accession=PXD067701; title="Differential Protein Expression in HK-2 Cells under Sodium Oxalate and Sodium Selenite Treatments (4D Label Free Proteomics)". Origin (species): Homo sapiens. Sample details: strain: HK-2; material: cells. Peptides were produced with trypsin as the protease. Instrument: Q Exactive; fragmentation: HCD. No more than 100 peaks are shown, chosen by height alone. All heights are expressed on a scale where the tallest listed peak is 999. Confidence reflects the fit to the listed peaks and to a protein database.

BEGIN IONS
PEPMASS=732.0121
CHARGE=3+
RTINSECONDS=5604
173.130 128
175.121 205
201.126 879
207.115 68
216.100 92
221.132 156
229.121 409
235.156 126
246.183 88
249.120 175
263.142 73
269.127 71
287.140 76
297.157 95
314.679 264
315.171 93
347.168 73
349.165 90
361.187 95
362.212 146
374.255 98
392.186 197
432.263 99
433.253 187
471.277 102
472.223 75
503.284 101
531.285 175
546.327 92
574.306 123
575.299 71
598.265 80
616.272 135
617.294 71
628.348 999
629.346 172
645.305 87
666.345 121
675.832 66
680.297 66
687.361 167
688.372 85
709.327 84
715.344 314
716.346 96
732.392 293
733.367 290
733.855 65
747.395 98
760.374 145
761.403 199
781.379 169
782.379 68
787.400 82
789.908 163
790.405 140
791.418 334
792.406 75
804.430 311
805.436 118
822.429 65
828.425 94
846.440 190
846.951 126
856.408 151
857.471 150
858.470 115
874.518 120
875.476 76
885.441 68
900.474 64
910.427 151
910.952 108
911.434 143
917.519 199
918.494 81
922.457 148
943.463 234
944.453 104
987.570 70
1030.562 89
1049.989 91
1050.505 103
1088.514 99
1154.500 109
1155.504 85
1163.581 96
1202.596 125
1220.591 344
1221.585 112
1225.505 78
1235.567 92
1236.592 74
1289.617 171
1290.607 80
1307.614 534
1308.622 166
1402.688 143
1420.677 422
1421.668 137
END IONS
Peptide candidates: {"FPEYTFAIADEEDYAGEVK": "probable"}
Explained intensity: 8%
Bond coverage: 8 of 18
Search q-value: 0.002
From protein: Protein disulfide-isomerase A4 (PDIA4, P13667)
Position in protein: 445-463
Measured neutral mass: 2193.014 Da
Termini: one end was not made by the enzyme
What each peak is:
| m/z | ion |
|---|---|
| 246.183 | y2 |
| 503.284 | y5 |
| 666.345 | y6 |
| 781.379 | y7 |
| 782.379 | y7+i |
| 856.408 | b7 |
| 910.427 | y8 |
| 911.434 | y8+i |
| 1154.500 | y10 |
| 1155.504 | y10+i |
| 1225.505 | y11 |